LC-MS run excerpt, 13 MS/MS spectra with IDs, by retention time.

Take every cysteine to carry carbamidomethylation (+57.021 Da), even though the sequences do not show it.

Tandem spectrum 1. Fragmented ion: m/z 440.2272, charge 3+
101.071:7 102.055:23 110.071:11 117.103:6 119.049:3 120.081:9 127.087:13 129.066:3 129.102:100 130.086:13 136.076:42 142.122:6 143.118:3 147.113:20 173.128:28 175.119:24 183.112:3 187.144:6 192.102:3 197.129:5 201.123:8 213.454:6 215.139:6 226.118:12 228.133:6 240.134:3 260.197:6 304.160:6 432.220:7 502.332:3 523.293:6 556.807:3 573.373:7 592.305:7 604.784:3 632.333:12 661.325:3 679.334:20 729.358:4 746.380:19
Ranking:
1) LTDDKNSLQER | 90%
Marked peaks:
101.071 7 imm Q
102.055 23 imm E
110.071 11 ?
117.103 6 ?
119.049 3 ?
120.081 9 ?
127.087 13 ?
129.066 3 ?
129.102 100 ?
130.086 13 ?
136.076 42 ?
142.122 6 ?
143.118 3 ?
147.113 20 ?
173.128 28 ?
175.119 24 y1
183.112 3 ?
187.144 6 a2
192.102 3 ?
197.129 5 b2-H2O
201.123 8 ?
213.454 6 ?
215.139 6 b2
226.118 12 ?
228.133 6 ?
240.134 3 ?
260.197 6 ?
304.160 6 y2
432.220 7 y3
502.332 3 ?
523.293 6 ?
556.807 3 ?
573.373 7 ?
592.305 7 ?
604.784 3 ?
632.333 12 y5
661.325 3 ?
679.334 20 ?
729.358 4 y6-NH3
746.380 19 y6

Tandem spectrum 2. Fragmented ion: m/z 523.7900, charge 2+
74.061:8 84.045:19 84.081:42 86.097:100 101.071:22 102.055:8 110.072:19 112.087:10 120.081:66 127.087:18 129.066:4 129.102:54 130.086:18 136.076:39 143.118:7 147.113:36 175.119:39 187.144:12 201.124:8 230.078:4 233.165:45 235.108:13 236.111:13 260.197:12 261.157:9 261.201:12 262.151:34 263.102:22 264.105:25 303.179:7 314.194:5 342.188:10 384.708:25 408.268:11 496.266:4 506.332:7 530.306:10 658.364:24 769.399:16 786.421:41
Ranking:
1) FIQQNIQR | 99%
Marked peaks:
74.061 8 ?
84.045 19 imm Q-NH3
84.081 42 ?
86.097 100 imm L/I
101.071 22 imm Q
102.055 8 ?
110.072 19 ?
112.087 10 imm R-NH3
120.081 66 imm F
127.087 18 ?
129.066 4 ?
129.102 54 ?
130.086 18 ?
136.076 39 ?
143.118 7 ?
147.113 36 ?
175.119 39 y1
187.144 12 ?
201.124 8 ?
230.078 4 ?
233.165 45 a2
235.108 13 ?
236.111 13 ?
260.197 12 ?
261.157 9 b2
261.201 12 ?
262.151 34 ?
263.102 22 ?
264.105 25 ?
303.179 7 y2
314.194 5 ?
342.188 10 ?
384.708 25 ?
408.268 11 ?
496.266 4 ?
506.332 7 ?
530.306 10 y4
658.364 24 y5
769.399 16 y6-NH3
786.421 41 y6

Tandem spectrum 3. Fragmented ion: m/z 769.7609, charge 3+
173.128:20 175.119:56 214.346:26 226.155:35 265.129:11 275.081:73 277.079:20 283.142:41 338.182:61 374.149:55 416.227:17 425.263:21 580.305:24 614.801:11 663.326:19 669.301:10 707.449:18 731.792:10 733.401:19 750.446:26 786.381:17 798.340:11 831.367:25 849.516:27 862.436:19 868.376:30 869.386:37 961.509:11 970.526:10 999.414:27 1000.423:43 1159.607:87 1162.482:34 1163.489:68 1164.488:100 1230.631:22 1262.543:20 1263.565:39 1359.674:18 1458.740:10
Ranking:
1) AAPKPATLVVEAPTVENTSQKR | 90%
Marked peaks:
173.128 20 ?
175.119 56 y1
214.346 26 ?
226.155 35 ?
265.129 11 ?
275.081 73 ?
277.079 20 ?
283.142 41 ?
338.182 61 ?
374.149 55 ?
416.227 17 ?
425.263 21 b9^2
580.305 24 y10^2
614.801 11 ?
663.326 19 ?
669.301 10 ?
707.449 18 ?
731.792 10 ?
733.401 19 y6
750.446 26 b8
786.381 17 ?
798.340 11 ?
831.367 25 ?
849.516 27 b9
862.436 19 y7
868.376 30 ?
869.386 37 ?
961.509 11 y8
970.526 10 y18^2
999.414 27 ?
1000.423 43 ?
1159.607 87 y10
1162.482 34 ?
1163.489 68 ?
1164.488 100 ?
1230.631 22 y11
1262.543 20 ?
1263.565 39 ?
1359.674 18 y12
1458.740 10 y13
Likely co-fragmented peptide: NCVYMAESQDYR, charge 2, m/z 768.32; its peaks: b2 at 275.081, y2 at 338.182, b3 at 374.149, y7 at 868.376, y8 at 999.414, y9 at 1162.482

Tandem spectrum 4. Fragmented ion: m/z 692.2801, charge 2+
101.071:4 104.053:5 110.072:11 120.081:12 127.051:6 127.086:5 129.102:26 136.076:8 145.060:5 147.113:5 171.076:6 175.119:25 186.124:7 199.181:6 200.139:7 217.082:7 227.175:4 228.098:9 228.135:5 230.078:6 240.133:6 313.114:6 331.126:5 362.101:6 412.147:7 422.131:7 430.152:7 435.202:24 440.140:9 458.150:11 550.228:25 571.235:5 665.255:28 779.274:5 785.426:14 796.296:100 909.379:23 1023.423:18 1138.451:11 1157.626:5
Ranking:
1) GSTDNIMDDMER | 99%
Marked peaks:
101.071 4 ?
104.053 5 imm M
110.072 11 ?
120.081 12 ?
127.051 6 b2-H2O
127.086 5 ?
129.102 26 ?
136.076 8 ?
145.060 5 b2
147.113 5 ?
171.076 6 ?
175.119 25 y1
186.124 7 ?
199.181 6 ?
200.139 7 int(NI-CO)
217.082 7 int(TD)
227.175 4 ?
228.098 9 b3-H2O
228.135 5 int(NI)
230.078 6 int(DN)
240.133 6 ?
313.114 6 int(TDN-H2O)
331.126 5 int(TDN)
362.101 6 int(MDD)
412.147 7 ?
422.131 7 ?
430.152 7 ?
435.202 24 y3
440.140 9 ?
458.150 11 b5-NH3
550.228 25 y4
571.235 5 b6-NH3
665.255 28 y5
779.274 5 y6-NH3
785.426 14 ?
796.296 100 y6
909.379 23 y7
1023.423 18 y8
1138.451 11 y9
1157.626 5 ?

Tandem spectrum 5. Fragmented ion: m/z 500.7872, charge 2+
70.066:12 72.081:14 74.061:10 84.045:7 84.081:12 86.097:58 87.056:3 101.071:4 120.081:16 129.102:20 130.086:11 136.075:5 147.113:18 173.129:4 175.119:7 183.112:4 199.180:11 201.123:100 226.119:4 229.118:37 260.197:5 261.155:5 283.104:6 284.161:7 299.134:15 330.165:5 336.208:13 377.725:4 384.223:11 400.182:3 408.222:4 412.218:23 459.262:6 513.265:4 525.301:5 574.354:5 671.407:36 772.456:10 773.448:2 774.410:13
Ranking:
1) DLTPSNIIK | 99%
Marked peaks:
70.066 12 imm P
72.081 14 ?
74.061 10 imm T
84.045 7 ?
84.081 12 imm K-NH3
86.097 58 imm L/I
87.056 3 imm N
101.071 4 ?
120.081 16 ?
129.102 20 y1-H2O
130.086 11 y1-NH3
136.075 5 ?
147.113 18 y1
173.129 4 ?
175.119 7 ?
183.112 4 ?
199.180 11 ?
201.123 100 a2
226.119 4 ?
229.118 37 b2
260.197 5 y2
261.155 5 ?
283.104 6 ?
284.161 7 ?
299.134 15 int(PSN)
330.165 5 b3
336.208 13 y6^2
377.725 4 y7-H2O^2
384.223 11 ?
400.182 3 int(TPSN)
408.222 4 ?
412.218 23 int(PSNI)
459.262 6 ?
513.265 4 ?
525.301 5 int(PSNII)
574.354 5 y5
671.407 36 y6
772.456 10 y7
773.448 2 ?
774.410 13 ?

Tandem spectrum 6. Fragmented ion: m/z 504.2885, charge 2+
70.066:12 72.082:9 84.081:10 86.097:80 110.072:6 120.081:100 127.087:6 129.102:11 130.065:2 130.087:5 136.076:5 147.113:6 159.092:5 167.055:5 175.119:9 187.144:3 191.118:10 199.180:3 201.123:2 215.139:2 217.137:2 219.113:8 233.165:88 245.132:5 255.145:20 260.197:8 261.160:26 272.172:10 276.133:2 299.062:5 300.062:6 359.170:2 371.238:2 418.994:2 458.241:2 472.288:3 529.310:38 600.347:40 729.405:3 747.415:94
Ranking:
1) FIFAGTVPR | 99%
Marked peaks:
70.066 12 imm P
72.082 9 imm V
84.081 10 ?
86.097 80 imm L/I
110.072 6 ?
120.081 100 imm F
127.087 6 ?
129.102 11 ?
130.065 2 ?
130.087 5 ?
136.076 5 ?
147.113 6 ?
159.092 5 ?
167.055 5 ?
175.119 9 y1
187.144 3 ?
191.118 10 int(FA-CO)
199.180 3 ?
201.123 2 int(TV)
215.139 2 ?
217.137 2 ?
219.113 8 int(FA)
233.165 88 a2
245.132 5 ?
255.145 20 y2-NH3
260.197 8 ?
261.160 26 b2
272.172 10 y2
276.133 2 int(FAG)
299.062 5 ?
300.062 6 ?
359.170 2 ?
371.238 2 y3
418.994 2 ?
458.241 2 ?
472.288 3 y4
529.310 38 y5
600.347 40 y6
729.405 3 y7-H2O
747.415 94 y7

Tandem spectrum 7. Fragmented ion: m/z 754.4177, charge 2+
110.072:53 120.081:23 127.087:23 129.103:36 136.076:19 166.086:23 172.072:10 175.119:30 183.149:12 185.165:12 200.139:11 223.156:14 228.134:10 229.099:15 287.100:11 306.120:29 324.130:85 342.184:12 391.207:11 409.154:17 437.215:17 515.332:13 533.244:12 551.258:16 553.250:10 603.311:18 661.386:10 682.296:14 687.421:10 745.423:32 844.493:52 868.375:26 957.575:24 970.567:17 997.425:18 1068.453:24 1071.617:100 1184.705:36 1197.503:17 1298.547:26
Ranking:
1) EGHINIVTELINR | 99%
Marked peaks:
110.072 53 imm H
120.081 23 ?
127.087 23 ?
129.103 36 ?
136.076 19 ?
166.086 23 ?
172.072 10 ?
175.119 30 y1
183.149 12 ?
185.165 12 ?
200.139 11 int(IN-CO)
223.156 14 ?
228.134 10 int(IN)
229.099 15 ?
287.100 11 ?
306.120 29 b3-H2O
324.130 85 b3
342.184 12 ?
391.207 11 ?
409.154 17 ?
437.215 17 b4
515.332 13 y4
533.244 12 b5-H2O
551.258 16 b5
553.250 10 ?
603.311 18 ?
661.386 10 y11^2
682.296 14 ?
687.421 10 ?
745.423 32 y6
844.493 52 y7
868.375 26 ?
957.575 24 y8
970.567 17 ?
997.425 18 ?
1068.453 24 ?
1071.617 100 y9
1184.705 36 y10
1197.503 17 ?
1298.547 26 ?

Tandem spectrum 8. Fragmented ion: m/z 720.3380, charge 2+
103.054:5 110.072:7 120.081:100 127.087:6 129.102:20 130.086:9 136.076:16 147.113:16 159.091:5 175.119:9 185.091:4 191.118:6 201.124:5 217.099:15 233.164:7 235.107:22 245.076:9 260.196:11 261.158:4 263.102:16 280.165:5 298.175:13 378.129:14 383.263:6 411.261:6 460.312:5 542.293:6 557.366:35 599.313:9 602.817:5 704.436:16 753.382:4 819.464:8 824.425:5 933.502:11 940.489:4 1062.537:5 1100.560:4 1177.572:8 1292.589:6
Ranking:
1) FDDENDFPSLIK | 99%
Marked peaks:
103.054 5 ?
110.072 7 ?
120.081 100 imm F
127.087 6 ?
129.102 20 y1-H2O
130.086 9 y1-NH3
136.076 16 ?
147.113 16 y1
159.091 5 ?
175.119 9 ?
185.091 4 int(PS)
191.118 6 ?
201.124 5 int(SL)
217.099 15 ?
233.164 7 ?
235.107 22 a2
245.076 9 int(DE)
260.196 11 y2
261.158 4 ?
263.102 16 b2
280.165 5 int(PSL-H2O)
298.175 13 int(PSL)
378.129 14 b3
383.263 6 ?
411.261 6 int(PSLI)
460.312 5 y4
542.293 6 ?
557.366 35 y5
599.313 9 ?
602.817 5 ?
704.436 16 y6
753.382 4 ?
819.464 8 y7
824.425 5 ?
933.502 11 y8
940.489 4 ?
1062.537 5 y9
1100.560 4 ?
1177.572 8 y10
1292.589 6 y11

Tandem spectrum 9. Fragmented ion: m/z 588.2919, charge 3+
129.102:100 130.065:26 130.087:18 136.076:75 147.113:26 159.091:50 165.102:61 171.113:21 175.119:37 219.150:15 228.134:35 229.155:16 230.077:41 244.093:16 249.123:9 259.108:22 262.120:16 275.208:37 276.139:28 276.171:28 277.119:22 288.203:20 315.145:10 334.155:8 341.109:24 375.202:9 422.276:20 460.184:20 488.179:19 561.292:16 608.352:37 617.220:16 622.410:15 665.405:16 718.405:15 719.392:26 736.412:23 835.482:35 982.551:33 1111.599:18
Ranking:
1) FQDNFEFVQWFKK | 99%
Marked peaks:
129.102 100 y1-H2O
130.065 26 ?
130.087 18 y1-NH3
136.076 75 ?
147.113 26 y1
159.091 50 imm W
165.102 61 ?
171.113 21 ?
175.119 37 ?
219.150 15 ?
228.134 35 ?
229.155 16 ?
230.077 41 ?
244.093 16 ?
249.123 9 ?
259.108 22 b2-NH3
262.120 16 ?
275.208 37 y2
276.139 28 ?
276.171 28 ?
277.119 22 ?
288.203 20 ?
315.145 10 ?
334.155 8 ?
341.109 24 ?
375.202 9 int(FVQ)
422.276 20 y3
460.184 20 ?
488.179 19 b4-NH3
561.292 16 ?
608.352 37 y4
617.220 16 ?
622.410 15 ?
665.405 16 ?
718.405 15 ?
719.392 26 y5-NH3
736.412 23 y5
835.482 35 y6
982.551 33 y7
1111.599 18 y8

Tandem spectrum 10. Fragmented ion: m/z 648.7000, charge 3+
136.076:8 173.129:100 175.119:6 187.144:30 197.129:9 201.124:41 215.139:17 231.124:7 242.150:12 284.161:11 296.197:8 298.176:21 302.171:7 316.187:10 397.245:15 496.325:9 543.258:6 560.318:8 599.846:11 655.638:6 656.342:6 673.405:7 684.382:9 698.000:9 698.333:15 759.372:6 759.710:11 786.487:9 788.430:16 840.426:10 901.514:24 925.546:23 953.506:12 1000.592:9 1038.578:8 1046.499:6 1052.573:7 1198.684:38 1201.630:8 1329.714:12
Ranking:
1) TVTITVMPTVIYEHIVK | 99%
Marked peaks:
136.076 8 imm Y
173.129 100 a2
175.119 6 ?
187.144 30 int(TI-CO)
197.129 9 int(TI-H2O)
201.124 41 b2
215.139 17 int(TI)
231.124 7 ?
242.150 12 ?
284.161 11 b3-H2O
296.197 8 ?
298.176 21 int(PTV)
302.171 7 b3
316.187 10 int(TIT)
397.245 15 b4-H2O
496.325 9 y4
543.258 6 int(IYEH)
560.318 8 ?
599.846 11 y10^2
655.638 6 ?
656.342 6 ?
673.405 7 ?
684.382 9 ?
698.000 9 ?
698.333 15 ?
759.372 6 ?
759.710 11 ?
786.487 9 ?
788.430 16 y6
840.426 10 ?
901.514 24 y7
925.546 23 ?
953.506 12 ?
1000.592 9 y8
1038.578 8 ?
1046.499 6 ?
1052.573 7 ?
1198.684 38 y10
1201.630 8 ?
1329.714 12 y11

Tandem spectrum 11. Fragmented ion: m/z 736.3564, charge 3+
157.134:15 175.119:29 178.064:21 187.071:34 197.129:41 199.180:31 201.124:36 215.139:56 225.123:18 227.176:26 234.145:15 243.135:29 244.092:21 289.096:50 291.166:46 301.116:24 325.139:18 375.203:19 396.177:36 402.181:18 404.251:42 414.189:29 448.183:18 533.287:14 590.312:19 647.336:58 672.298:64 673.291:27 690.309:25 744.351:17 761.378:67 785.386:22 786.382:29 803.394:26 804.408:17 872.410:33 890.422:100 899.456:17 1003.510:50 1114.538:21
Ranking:
1) EIGENFLLCQIENGGELGSK | 90%
Marked peaks:
157.134 15 ?
175.119 29 ?
178.064 21 ?
187.071 34 int(GE)
197.129 41 ?
199.180 31 int(LL-CO)
201.124 36 ?
215.139 56 a2
225.123 18 b2-H2O
227.176 26 int(LL)
234.145 15 y2
243.135 29 b2
244.092 21 int(EN)
289.096 50 int(CQ)
291.166 46 y3
301.116 24 int(GEN)
325.139 18 ?
375.203 19 int(NFL)
396.177 36 ?
402.181 18 int(LCQ)
404.251 42 y4
414.189 29 ?
448.183 18 int(GENF)
533.287 14 y5
590.312 19 y6
647.336 58 y7
672.298 64 b6-H2O
673.291 27 ?
690.309 25 b6
744.351 17 y8-NH3
761.378 67 y8
785.386 22 b7-H2O
786.382 29 ?
803.394 26 b7
804.408 17 ?
872.410 33 y9-H2O
890.422 100 y9
899.456 17 b8-NH3
1003.510 50 y10
1114.538 21 y11-NH3

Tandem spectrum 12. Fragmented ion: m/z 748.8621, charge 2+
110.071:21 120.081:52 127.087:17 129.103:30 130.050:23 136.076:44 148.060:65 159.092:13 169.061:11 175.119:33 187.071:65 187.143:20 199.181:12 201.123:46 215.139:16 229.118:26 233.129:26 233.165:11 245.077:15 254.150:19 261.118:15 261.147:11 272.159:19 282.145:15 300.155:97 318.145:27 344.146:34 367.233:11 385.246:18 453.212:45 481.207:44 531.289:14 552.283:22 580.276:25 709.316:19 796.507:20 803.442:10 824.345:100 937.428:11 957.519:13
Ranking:
1) EGLIPYGYVEDIE | 90%
Marked peaks:
110.071 21 ?
120.081 52 ?
127.087 17 ?
129.103 30 ?
130.050 23 y1-H2O
136.076 44 imm Y
148.060 65 y1
159.092 13 ?
169.061 11 b2-H2O
175.119 33 ?
187.071 65 b2
187.143 20 ?
199.181 12 ?
201.123 46 ?
215.139 16 ?
229.118 26 ?
233.129 26 ?
233.165 11 ?
245.077 15 ?
254.150 19 ?
261.118 15 ?
261.147 11 y2
272.159 19 a3
282.145 15 b3-H2O
300.155 97 b3
318.145 27 int(PYG)
344.146 34 int(VED)
367.233 11 ?
385.246 18 ?
453.212 45 ?
481.207 44 int(PYGY)
531.289 14 ?
552.283 22 ?
580.276 25 int(PYGYV)
709.316 19 int(PYGYVE)
796.507 20 ?
803.442 10 ?
824.345 100 ?
937.428 11 ?
957.519 13 ?

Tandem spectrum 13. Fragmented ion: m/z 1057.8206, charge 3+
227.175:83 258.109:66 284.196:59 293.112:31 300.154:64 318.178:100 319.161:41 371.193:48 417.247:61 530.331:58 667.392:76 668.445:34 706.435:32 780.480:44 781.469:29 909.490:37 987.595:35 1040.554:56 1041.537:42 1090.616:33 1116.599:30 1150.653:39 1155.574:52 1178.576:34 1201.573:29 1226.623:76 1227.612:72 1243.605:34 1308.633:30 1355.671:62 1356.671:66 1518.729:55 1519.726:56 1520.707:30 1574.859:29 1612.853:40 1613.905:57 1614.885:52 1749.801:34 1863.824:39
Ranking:
1) ILGEATM(+15.99)YADNIDTEYEADMELHLVNGK | 90%
Marked peaks:
227.175 83 b2
258.109 66 int(GEA)
284.196 59 b3
293.112 31 int(EY)
300.154 64 int(LGE)
318.178 100 y3
319.161 41 ?
371.193 48 int(LGEA)
417.247 61 y4
530.331 58 y5
667.392 76 y6
668.445 34 ?
706.435 32 ?
780.480 44 y7
781.469 29 ?
909.490 37 ?
987.595 35 ?
1040.554 56 y9
1041.537 42 ?
1090.616 33 ?
1116.599 30 ?
1150.653 39 ?
1155.574 52 y10
1178.576 34 ?
1201.573 29 ?
1226.623 76 y11
1227.612 72 ?
1243.605 34 ?
1308.633 30 b12
1355.671 62 y12
1356.671 66 y12 isotope
1518.729 55 y13
1519.726 56 y13 isotope
1520.707 30 y27-H2O^2
1574.859 29 ?
1612.853 40 ?
1613.905 57 ?
1614.885 52 ?
1749.801 34 ?
1863.824 39 y16

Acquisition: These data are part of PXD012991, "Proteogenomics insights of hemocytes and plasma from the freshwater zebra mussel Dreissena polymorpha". Species: Dreissena polymorpha. enzyme=trypsin. Instrument | Q Exactive.